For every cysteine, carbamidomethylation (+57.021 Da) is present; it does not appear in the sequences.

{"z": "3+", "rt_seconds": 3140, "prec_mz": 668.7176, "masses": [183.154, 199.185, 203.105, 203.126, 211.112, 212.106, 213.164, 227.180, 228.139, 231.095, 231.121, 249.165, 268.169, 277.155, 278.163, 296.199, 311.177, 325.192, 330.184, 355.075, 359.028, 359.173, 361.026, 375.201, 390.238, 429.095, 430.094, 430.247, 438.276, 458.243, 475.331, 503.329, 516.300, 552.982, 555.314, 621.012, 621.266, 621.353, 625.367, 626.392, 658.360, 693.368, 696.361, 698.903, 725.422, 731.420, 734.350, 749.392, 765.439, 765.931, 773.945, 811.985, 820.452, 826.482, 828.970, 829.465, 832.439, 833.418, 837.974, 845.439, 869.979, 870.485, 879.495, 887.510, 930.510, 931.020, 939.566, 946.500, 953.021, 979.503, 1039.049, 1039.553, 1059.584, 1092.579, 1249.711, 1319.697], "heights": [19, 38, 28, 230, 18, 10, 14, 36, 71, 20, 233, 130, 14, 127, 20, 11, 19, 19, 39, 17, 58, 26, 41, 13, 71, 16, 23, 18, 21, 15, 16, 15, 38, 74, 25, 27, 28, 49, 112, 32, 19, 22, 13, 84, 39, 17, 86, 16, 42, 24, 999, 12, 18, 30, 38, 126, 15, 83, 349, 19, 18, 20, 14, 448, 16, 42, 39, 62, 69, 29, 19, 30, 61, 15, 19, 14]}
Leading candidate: VMVQPINLIFRYLQNR 90%
Modifications: none | Theoretical neutral mass: 2003.1139 Da | Matched intensity: 47% | Cleavages seen: 7 of 15 | Precursor neutral mass: 2003.131 Da
Assigned peaks: y12(2+) = 773.945, y14(2+) = 887.510, y13(2+) = 837.974, y13-NH3(2+) = 829.465, y15(2+) = 953.021, y12-NH3(2+) = 765.439, b3 = 330.184, y11(2+) = 725.422, y7-NH3 = 979.503, internal MVQ = 359.173, y8(2+) = 555.314, y5 = 693.368, a4 = 430.247, y6-NH3 = 832.439, b4 = 458.243
Probably mixed in: YLLLVLMDAER, charge 2, m/z 668.37; its peaks: b2 = 277.155, y3 = 375.201, b3 = 390.238, y5 = 621.266, y6 = 734.350, y7 = 833.418, y8 = 946.500, y9 = 1059.584

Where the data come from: The sample was sourced from Homo sapiens. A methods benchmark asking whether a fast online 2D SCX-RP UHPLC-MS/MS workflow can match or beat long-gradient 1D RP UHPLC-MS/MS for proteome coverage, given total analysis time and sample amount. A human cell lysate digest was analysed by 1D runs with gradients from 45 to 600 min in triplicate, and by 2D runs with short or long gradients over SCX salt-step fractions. Conditions of this sample: run type: fraction series; material: cell lysate tryptic digest; method: 2D SCX-RP UHPLC-MS/MS, short gradients; fraction: SCX 500 mM salt step. Protein digestion was performed with trypsin. Which fragmentation method? HCD.